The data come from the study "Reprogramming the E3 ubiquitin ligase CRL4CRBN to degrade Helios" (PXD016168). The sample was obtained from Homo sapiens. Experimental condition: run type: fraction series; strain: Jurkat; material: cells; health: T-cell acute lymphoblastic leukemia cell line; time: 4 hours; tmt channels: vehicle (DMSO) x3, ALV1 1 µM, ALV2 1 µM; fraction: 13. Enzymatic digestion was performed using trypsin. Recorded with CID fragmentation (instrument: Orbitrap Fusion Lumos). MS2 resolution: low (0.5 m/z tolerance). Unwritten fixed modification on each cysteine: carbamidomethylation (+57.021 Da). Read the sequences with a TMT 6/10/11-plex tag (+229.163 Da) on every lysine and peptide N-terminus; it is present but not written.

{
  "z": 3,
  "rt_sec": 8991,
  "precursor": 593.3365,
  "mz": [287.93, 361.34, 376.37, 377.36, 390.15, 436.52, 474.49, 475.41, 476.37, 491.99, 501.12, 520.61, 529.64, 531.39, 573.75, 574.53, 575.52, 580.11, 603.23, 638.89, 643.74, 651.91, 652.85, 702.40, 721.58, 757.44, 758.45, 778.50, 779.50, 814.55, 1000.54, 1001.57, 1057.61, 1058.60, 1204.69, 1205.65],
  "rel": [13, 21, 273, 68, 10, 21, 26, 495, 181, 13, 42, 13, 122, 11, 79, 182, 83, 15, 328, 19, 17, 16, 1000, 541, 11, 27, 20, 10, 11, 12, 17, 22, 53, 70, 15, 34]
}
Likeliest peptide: MLGPEGGEGFVVK
Conf.: confident
Alternatives: none found
Theoretical neutral mass: 1776.9850 Da
Precursor error: +1.5 ppm
Intensity explained: 50%
Species: Homo sapiens
Matched peaks: {"376.37": "y1 +K", "475.41": "y2 +V", "574.53": "y3 +V", "721.58": "y4 +F", "361.34": "b1 +M", "531.39": "b3 +LG", "757.44": "b5 +PE", "814.55": "b6 +G", "436.52": "b7(2+) +G", "1000.54": "b8 +E", "501.12": "b8(2+)", "1057.61": "b9 +G", "529.64": "b9(2+)", "1204.69": "b10 +F", "603.23": "b10(2+)", "377.36": "y1 iso1", "476.37": "y2 iso1", "575.52": "y3 iso1"}